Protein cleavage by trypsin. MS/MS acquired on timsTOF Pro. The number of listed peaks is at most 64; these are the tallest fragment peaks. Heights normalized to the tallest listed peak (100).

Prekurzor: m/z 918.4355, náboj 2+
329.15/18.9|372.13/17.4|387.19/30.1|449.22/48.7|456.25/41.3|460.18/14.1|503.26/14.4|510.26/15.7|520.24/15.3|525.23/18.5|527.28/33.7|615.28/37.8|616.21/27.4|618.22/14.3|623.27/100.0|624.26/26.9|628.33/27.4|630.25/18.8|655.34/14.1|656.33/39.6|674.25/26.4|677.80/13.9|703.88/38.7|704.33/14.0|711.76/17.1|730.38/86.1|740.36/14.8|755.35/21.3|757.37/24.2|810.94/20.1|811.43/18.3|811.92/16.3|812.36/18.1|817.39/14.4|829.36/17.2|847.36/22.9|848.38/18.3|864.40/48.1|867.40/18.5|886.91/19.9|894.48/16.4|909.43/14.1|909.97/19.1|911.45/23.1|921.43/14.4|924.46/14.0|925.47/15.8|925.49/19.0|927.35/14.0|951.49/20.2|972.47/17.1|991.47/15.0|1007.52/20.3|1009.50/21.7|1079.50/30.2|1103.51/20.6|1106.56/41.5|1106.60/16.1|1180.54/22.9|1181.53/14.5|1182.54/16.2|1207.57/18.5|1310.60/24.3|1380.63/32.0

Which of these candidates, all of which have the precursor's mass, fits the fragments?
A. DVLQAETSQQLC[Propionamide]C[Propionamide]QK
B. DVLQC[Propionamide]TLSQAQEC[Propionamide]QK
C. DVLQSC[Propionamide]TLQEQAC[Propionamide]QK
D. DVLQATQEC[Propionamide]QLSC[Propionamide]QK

Which one? A, DVLQAETSQQLC[Propionamide]C[Propionamide]QK. Matches among the b and y ions: 11 for A, 3 for B, 3 for C and 5 for D.

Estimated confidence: 0.99
Assignments: 449.22 is y3; 623.27 is y4; 864.40 is y6; 1079.50 is y8; 1180.54 is y9; 1380.63 is y11; 456.25 is b4; 527.28 is b5; 656.33 is b6; 757.37 is b7; 972.47 is b9; 510.26 is b5-NH3; 740.36 is b7-NH3; 628.33 is a6; 909.43 is p-H2O(2+)